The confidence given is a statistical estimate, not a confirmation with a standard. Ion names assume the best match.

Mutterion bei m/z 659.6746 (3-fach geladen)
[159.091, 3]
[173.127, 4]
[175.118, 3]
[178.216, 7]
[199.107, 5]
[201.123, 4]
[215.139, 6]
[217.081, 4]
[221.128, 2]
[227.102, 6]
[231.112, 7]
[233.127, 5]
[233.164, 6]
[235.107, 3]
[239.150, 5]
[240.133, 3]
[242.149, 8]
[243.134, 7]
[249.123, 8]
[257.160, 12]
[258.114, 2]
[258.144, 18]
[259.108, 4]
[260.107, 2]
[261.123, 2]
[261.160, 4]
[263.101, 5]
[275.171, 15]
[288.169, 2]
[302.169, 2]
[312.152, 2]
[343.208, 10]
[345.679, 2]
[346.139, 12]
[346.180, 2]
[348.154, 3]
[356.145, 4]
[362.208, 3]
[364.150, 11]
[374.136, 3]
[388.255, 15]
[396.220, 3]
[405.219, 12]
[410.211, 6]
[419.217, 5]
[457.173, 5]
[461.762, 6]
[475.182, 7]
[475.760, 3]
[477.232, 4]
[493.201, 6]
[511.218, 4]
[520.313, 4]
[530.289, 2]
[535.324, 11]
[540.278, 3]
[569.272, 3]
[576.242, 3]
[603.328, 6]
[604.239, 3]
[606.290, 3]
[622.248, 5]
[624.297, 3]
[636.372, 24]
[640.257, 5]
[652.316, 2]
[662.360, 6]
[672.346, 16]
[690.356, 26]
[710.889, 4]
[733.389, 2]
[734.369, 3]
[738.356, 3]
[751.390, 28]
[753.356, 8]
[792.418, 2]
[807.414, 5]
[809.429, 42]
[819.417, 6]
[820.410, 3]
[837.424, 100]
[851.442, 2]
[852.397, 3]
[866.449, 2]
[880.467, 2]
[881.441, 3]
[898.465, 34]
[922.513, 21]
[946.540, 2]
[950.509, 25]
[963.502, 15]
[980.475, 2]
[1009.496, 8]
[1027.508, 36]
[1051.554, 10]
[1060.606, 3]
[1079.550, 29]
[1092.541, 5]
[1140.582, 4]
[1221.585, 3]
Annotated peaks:
275.171,y2 +QK
388.255,y3 +I
535.324,y4 +F
636.372,y5 +T
751.390,y6 +D
898.465,y7 +F
1027.508,y8 +E
1140.582,y9 +I
343.208,b3 +VSR
603.328,b5 +PY
302.169,b5(2+)
690.356,b6 +S
345.679,b6(2+)
837.424,b7 +F
419.217,b7(2+)
950.509,b8 +I
475.760,b8(2+)
1079.550,b9 +E
540.278,b9(2+)
257.160,y2-18
258.144,y2-17
733.389,y6-18
734.369,y6-17
881.441,y7-17
1009.496,y8-18
672.346,b6-18
819.417,b7-18
410.211,b7-18(2+)
662.360,a6
809.429,a7
922.513,a8
1051.554,a9
215.139,internal-IE-28
217.081,internal-DT
221.128,internal-TF-28
231.112,internal-TF-18
233.127,internal-PY-28
233.164,internal-FI-28
235.107,internal-SF
242.149,internal-IQ
243.134,internal-IE
249.123,internal-TF
261.123,internal-PY
261.160,internal-FI
263.101,internal-FD
346.139,internal-FDT-18
348.154,internal-PYS
362.208,internal-TFI
364.150,internal-FDT
477.232,internal-SFIE
511.218,internal-FDTF
Candidates:
  VSRPYSFIEFDTFIQK, confident
Modifications: none; Molecular formula: C94H137N21O26; Calculated monoisotopic mass: 1976.0044 Da; Precursor mass error: -1.2 ppm; Cleavages seen: 11 of 15; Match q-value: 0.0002; Protein match: Vesicle-trafficking protein SEC22b (SEC22B, O75396); Protein positions: 106-121; Observed mass: 1976.002 Da; Peptide ends: one end was not made by the enzyme

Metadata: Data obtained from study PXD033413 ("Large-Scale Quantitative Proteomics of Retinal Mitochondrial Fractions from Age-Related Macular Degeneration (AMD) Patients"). Sample: Homo sapiens. The sample: material: retinal pigment epithelium, organelle-enriched fraction; clinical group: early AMD (Minnesota Grading System stage 2). Digestion enzyme: trypsin. Spectrometer: Orbitrap Fusion Lumos.